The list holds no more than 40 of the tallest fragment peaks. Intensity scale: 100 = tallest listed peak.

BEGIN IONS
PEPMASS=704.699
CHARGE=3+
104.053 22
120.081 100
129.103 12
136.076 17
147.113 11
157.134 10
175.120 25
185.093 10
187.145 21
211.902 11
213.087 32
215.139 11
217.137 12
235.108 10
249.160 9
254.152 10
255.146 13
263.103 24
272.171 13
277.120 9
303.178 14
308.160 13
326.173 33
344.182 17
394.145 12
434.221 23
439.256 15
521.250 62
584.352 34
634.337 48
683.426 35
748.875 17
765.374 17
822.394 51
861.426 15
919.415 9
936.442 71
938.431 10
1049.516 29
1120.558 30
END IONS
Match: ETILYTGTIALNGMLSMGAR [99%]
Theoretical neutral mass: 2111.0755 Da; Explained intensity: 60%; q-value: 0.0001; Protein's organism: Bacillus subtilis
Peak identities: 936.44 is y9, 521.25 is y5, 822.39 is y8, 634.34 is y6, 326.17 is b3-H2O, 213.09 is b2-H2O, 1120.56 is y11, 1049.52 is y10, 175.12 is y1, 434.22 is y4, 104.05 is immonium M, 187.15 is internal TI-CO, 344.18 is b3, 765.37 is y7, 136.08 is immonium Y, 861.43 is b8-H2O, 439.26 is b4-H2O, 303.18 is y3, 215.14 is internal TI, 919.42 is y9-NH3

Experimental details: In terms of species, the sample is from Bacillus subtilis subsp. subtilis str. 168. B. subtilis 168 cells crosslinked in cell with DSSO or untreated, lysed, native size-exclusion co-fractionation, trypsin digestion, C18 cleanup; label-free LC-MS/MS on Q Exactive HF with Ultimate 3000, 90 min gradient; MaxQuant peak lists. Conditions of this sample: strain: 168. Proteins were subjected to digestion with trypsin.